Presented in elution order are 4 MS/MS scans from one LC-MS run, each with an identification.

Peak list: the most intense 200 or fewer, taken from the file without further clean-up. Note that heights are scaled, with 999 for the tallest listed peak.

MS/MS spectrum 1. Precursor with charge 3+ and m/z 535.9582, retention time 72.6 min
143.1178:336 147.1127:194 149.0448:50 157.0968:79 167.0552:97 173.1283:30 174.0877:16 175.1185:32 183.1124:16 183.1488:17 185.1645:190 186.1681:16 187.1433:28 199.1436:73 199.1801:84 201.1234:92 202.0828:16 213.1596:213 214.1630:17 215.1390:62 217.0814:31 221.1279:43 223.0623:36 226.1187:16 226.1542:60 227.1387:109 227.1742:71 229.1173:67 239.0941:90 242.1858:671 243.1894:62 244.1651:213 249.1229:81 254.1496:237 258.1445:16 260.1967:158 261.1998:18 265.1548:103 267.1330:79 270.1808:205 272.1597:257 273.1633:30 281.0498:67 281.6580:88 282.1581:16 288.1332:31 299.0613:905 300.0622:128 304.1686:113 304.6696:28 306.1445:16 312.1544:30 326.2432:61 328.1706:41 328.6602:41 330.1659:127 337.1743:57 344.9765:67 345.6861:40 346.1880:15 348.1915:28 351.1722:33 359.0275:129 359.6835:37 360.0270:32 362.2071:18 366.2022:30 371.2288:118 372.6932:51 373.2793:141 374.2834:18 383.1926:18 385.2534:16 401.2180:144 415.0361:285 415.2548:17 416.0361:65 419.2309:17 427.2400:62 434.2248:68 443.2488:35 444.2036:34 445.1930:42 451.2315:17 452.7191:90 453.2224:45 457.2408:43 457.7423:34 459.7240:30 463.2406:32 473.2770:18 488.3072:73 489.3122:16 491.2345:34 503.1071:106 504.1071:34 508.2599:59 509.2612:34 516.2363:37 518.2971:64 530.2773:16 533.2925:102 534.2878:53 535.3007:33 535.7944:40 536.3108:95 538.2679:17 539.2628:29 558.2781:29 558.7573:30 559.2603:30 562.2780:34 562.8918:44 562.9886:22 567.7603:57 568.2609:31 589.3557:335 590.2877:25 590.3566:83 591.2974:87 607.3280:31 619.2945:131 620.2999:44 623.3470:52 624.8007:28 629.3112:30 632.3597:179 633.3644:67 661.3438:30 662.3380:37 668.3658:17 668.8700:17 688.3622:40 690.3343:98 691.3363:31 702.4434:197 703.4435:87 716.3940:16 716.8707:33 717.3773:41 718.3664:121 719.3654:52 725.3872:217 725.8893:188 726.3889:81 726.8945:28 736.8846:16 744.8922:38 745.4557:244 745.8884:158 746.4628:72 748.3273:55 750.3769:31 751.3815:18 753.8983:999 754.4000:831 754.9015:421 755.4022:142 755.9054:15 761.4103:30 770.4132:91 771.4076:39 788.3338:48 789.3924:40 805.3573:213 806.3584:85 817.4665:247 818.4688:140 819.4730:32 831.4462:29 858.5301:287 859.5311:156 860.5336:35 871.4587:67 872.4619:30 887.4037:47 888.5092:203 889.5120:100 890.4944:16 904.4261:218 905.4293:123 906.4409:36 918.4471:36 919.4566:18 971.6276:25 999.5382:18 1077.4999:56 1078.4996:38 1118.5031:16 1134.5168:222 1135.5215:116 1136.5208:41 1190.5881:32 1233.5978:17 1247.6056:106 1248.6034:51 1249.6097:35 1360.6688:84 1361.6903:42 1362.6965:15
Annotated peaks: 147.1127 [y1], 260.1967 [y2], 373.2793 [y3], 187.1433 [y3++], 488.3072 [y4], 589.3557 [y5], 702.4434 [y6], 817.4665 [y7], 888.5092 [y8], 668.3658 [y11++], 725.3872 [y12++], 753.8983 [y13++], 157.0968 [b2], 427.2400 [b4], 718.3664 [b6], 359.6835 [b6++], 789.3924 [b7], 904.4261 [b8], 452.7191 [b8++], 242.1858 [y2-H2O], 999.5382 [y9-NH3], 716.8707 [y12-NH3++], 744.8922 [y13-H2O++], 351.1722 [b6-NH3++], 887.4037 [b8-NH3], 444.2036 [b8-NH3++], 530.2773 [precursor-NH3+++], 312.1544 [internal-DIT-H2O], 328.1706 [internal-GNR], 330.1659 [internal-DIT], 443.2488 [internal-ITDL], 445.1930 [internal-DITD], 491.2345 [internal-GNRY], 243.1894 [y2-H2O isotope], 261.1998 [y2 isotope], 374.2834 [y3 isotope], 453.2224 [b8++ isotope], 489.3122 [y4 isotope], 590.3566 [y5 isotope], 668.8700 [y11++ isotope], 703.4435 [y6 isotope], 717.3773 [y12-NH3++ isotope], 719.3654 [b6 isotope], 725.8893 [y12++ isotope], 726.3889 [y12++ 2nd isotope], 726.8945 [y12++ 3rd isotope], 754.4000 [y13++ isotope], 754.9015 [y13++ 2nd isotope], 755.4022 [y13++ 3rd isotope], 818.4688 [y7 isotope], 819.4730 [y7 2nd isotope], 889.5120 [y8 isotope], 905.4293 [b8 isotope], 906.4409 [b8 2nd isotope]
Likeliest peptide: VGNRYQADITDLLK - 99%
Residues whose order the peaks leave open: Y5-Q6

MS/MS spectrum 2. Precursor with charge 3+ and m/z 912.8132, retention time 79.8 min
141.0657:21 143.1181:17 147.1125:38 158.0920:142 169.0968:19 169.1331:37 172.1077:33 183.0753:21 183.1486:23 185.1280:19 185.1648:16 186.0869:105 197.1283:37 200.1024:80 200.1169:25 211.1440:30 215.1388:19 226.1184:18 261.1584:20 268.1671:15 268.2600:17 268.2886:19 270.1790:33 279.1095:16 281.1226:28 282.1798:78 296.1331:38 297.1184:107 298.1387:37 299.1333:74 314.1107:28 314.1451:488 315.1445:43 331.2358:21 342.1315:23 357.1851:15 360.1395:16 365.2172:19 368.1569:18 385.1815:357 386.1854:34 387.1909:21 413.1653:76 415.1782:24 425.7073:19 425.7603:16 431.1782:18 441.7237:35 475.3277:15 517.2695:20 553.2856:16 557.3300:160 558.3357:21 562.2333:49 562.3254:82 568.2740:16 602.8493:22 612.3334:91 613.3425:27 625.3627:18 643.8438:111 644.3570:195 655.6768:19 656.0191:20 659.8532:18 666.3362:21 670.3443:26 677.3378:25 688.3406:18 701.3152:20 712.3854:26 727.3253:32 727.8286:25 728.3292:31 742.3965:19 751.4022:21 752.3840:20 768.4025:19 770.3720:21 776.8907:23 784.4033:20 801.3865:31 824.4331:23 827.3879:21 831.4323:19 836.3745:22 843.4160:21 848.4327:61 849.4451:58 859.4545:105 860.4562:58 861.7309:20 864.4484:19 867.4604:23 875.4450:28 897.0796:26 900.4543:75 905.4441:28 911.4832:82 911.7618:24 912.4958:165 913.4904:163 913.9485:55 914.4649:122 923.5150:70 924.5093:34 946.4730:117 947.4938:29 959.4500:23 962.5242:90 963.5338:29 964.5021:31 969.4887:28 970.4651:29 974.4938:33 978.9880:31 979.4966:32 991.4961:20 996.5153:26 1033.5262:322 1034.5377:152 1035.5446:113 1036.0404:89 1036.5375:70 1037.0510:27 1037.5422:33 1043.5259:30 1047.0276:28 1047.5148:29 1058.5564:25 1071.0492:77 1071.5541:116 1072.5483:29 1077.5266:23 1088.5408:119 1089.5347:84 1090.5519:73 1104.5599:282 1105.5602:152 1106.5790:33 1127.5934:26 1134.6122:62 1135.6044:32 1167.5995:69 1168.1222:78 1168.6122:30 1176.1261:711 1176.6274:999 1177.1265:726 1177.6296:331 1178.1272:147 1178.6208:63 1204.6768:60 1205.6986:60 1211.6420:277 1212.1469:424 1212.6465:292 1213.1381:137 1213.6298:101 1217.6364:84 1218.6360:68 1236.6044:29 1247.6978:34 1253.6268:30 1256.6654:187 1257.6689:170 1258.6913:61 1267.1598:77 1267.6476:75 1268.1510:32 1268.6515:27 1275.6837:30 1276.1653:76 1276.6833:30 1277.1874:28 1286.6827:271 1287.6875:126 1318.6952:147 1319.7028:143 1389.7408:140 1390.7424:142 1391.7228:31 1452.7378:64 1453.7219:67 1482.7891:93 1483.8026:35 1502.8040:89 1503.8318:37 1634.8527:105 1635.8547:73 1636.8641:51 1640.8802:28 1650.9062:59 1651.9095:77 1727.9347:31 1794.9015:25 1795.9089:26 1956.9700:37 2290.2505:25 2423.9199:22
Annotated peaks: 147.1125 [y1], 331.2358 [y3], 557.3300 [y5], 644.3570 [y6], 859.4545 [y8], 946.4730 [y9], 1033.5262 [y10], 517.2695 [y10++], 1104.5599 [y11], 1217.6364 [y12], 1318.6952 [y13], 659.8532 [y13++], 1389.7408 [y14], 1502.8040 [y15], 1956.9700 [y19], 978.9880 [y19++], 1071.0492 [y21++], 1127.5934 [y22++], 1176.1261 [y23++], 1211.6420 [y24++], 1275.6837 [y25++], 186.0869 [b2], 314.1451 [b3], 385.1815 [b4], 970.4651 [y19-NH3++], 1167.5995 [y23-NH3++], 1267.1598 [y25-NH3++], 296.1331 [b3-H2O], 297.1184 [b3-NH3], 368.1569 [b4-NH3], 158.0920 [a2], 357.1851 [a4], 169.0968 [internal-AP], 172.1077 [internal-AQ-CO], 183.1486 [internal-PL-CO], 185.1280 [internal-LA], 197.1283 [internal-LT-H2O], 200.1024 [internal-AQ], 211.1440 [internal-PL], 215.1388 [internal-LT], 282.1798 [internal-APL], 298.1387 [internal-PEA], 386.1854 [b4 isotope], 558.3357 [y5 isotope], 860.4562 [y8 isotope], 979.4966 [y19++ isotope], 1034.5377 [y10 isotope], 1035.5446 [y10 2nd isotope], 1071.5541 [y21++ isotope], 1105.5602 [y11 isotope], 1176.6274 [y23++ isotope], 1177.1265 [y23++ 2nd isotope], 1177.6296 [y23++ 3rd isotope], 1212.1469 [y24++ isotope], 1212.6465 [y24++ 2nd isotope], 1213.1381 [y24++ 3rd isotope], 1218.6360 [y12 isotope], 1319.7028 [y13 isotope], 1390.7424 [y14 isotope]
Likeliest peptide: NAQAPLALTESHLATLASSSQSPEAIK at M+1 - 90%
Residues whose order the peaks leave open: N1-A2, A7-L8, T9-H12, S20-Q21, P23-E24, A25-I26

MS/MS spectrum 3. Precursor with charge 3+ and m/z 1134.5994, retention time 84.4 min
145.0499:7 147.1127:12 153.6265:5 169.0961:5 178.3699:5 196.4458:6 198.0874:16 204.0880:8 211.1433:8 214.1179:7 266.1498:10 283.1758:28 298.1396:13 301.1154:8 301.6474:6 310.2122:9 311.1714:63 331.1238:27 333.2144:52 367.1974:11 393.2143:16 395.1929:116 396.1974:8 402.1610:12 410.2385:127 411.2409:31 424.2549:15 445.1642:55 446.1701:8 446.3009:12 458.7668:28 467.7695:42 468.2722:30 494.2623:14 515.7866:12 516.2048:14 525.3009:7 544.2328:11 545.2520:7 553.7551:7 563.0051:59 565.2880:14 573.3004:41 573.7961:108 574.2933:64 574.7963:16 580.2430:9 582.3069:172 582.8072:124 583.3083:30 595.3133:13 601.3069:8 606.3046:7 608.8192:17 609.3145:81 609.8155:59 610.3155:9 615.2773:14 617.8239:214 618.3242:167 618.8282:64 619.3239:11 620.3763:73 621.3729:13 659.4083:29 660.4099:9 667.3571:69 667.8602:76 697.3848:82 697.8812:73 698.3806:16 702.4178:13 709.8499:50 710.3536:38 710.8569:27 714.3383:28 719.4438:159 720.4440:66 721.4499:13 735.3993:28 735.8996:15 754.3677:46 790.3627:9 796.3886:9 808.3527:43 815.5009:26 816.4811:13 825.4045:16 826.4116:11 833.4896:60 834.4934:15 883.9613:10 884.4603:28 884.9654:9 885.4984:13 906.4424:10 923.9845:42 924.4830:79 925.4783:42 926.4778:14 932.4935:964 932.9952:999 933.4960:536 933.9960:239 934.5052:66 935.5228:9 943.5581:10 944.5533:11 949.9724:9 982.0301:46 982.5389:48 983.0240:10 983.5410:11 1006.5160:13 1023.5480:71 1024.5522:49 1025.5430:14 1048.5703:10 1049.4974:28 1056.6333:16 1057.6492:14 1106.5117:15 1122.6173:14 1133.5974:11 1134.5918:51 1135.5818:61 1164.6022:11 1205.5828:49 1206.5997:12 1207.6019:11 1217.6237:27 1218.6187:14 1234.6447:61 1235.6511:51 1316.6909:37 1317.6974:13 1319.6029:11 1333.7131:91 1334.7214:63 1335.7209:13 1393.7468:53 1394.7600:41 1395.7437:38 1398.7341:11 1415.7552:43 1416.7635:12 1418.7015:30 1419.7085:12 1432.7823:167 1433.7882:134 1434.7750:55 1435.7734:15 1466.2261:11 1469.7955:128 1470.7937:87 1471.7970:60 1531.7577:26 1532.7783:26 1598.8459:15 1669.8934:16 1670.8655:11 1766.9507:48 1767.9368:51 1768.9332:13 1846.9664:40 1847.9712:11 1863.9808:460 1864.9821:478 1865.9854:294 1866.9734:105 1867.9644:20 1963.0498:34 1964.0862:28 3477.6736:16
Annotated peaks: 147.1127 [y1], 333.2144 [y3], 446.3009 [y4], 659.4083 [y6], 815.5009 [y8], 943.5581 [y9], 1056.6333 [y10], 1469.7955 [y14], 735.3993 [y14++], 1598.8459 [y15], 1669.8934 [y16], 1766.9507 [y17], 883.9613 [y17++], 1863.9808 [y18], 932.4935 [y18++], 1963.0498 [y19], 982.0301 [y19++], 1846.9664 [y18-NH3], 923.9845 [y18-NH3++], 1134.5918 [precursor+++], 266.1498 [internal-PPA], 298.1396 [internal-PAE], 301.1154 [internal-NDA], 310.2122 [internal-IVP], 331.1238 [internal-TND], 395.1929 [internal-PPAE], 402.1610 [internal-TNDA], 424.2549 [internal-NIVP], 525.3009 [internal-PIVNT], 396.1974 [internal-PPAE isotope], 660.4099 [y6 isotope], 735.8996 [y14++ isotope], 924.4830 [y18-NH3++ isotope], 932.9952 [y18++ isotope], 933.4960 [y18++ 2nd isotope], 933.9960 [y18++ 3rd isotope], 944.5533 [y9 isotope], 982.5389 [y19++ isotope], 1470.7937 [y14 isotope], 1471.7970 [y14 2nd isotope], 1847.9712 [y18-NH3 isotope], 1864.9821 [y18 isotope], 1865.9854 [y18 2nd isotope], 1866.9734 [y18 3rd isotope]
Likeliest peptide: [Acetyl]-M[Oxidation]NIVPIVNTNDAVVPPAEPNSDLQGVNVISVK - 90%
Residues whose order the peaks leave open: M1-V13, P19-D22, G25-V26, N27-V28, S30-V31

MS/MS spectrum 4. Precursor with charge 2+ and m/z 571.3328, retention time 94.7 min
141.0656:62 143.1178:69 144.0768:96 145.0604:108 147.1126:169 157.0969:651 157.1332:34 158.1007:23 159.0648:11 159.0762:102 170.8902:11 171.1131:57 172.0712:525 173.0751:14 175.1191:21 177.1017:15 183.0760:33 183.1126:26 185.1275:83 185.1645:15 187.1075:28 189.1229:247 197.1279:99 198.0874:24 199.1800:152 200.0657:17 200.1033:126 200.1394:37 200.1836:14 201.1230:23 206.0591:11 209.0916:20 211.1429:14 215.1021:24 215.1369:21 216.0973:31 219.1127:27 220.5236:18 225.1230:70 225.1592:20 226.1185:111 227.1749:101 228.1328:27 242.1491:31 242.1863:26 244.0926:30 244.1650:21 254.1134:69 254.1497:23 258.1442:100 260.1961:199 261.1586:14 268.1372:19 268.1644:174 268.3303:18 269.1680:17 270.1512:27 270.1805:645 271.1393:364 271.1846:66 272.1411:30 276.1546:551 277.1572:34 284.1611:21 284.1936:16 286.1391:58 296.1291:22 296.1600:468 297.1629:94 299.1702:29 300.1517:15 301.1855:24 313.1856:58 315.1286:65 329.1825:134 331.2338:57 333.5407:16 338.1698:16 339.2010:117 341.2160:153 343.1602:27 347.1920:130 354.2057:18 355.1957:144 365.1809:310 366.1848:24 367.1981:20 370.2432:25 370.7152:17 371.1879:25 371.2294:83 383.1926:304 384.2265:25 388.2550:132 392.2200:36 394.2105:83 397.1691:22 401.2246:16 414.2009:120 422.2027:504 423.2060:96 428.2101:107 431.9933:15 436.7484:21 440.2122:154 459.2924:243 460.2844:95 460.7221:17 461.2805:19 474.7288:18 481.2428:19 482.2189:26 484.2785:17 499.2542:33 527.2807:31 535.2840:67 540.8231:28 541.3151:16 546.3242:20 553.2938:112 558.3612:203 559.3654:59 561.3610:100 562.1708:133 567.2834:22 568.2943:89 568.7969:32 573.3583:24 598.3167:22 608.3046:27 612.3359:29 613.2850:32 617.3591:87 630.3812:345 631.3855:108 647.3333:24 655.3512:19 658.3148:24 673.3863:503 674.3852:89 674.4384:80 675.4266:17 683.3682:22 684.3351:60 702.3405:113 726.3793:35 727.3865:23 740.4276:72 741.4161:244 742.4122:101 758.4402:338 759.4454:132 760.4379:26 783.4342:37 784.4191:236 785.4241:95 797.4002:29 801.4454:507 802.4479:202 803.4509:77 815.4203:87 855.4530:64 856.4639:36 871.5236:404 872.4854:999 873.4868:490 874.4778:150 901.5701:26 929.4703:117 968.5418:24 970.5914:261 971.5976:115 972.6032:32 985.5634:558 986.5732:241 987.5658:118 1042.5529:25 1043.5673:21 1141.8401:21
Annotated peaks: 147.1126 [y1], 260.1961 [y2], 388.2550 [y3], 459.2924 [y4], 558.3612 [y5], 673.3863 [y6], 801.4454 [y7], 401.2246 [y7++], 872.4854 [y8], 436.7484 [y8++], 985.5634 [y9], 157.0969 [b1], 270.1805 [b2], 341.2160 [b3], 683.3682 [b6], 370.2432 [y3-H2O], 371.2294 [y3-NH3], 783.4342 [y7-H2O], 784.4191 [y7-NH3], 392.2200 [y7-H2O++], 855.4530 [y8-NH3], 968.5418 [y9-NH3], 484.2785 [y9-H2O++], 242.1863 [a2], 286.1391 [internal-DVA], 299.1702 [internal-VAQ], 313.1856 [internal-LAQ], 315.1286 [internal-AQD], 343.1602 [internal-QDV], 414.2009 [internal-AQDV], 428.2101 [internal-LAQD], 158.1007 [b1 isotope], 271.1846 [b2 isotope], 559.3654 [y5 isotope], 674.3852 [y6 isotope], 785.4241 [y7-NH3 isotope], 802.4479 [y7 isotope], 803.4509 [y7 2nd isotope], 856.4639 [y8-NH3 isotope], 873.4868 [y8 isotope], 986.5732 [y9 isotope]
Likeliest peptide: [Carbamyl]-ILAQDVAQLK - 99%
Residues whose order the peaks leave open: none

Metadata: Sample source (organism): Homo sapiens. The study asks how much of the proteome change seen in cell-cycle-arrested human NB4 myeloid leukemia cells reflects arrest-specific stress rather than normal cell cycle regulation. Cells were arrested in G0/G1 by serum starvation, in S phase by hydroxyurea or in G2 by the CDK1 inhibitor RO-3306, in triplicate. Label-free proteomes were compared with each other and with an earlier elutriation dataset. The sample: strain: NB4; material: cells; medium: RPMI-1640; method: label-free nanoLC-MS/MS, Q Exactive, Top10 HCD. Digest: trypsin. The data were collected using HCD fragmentation.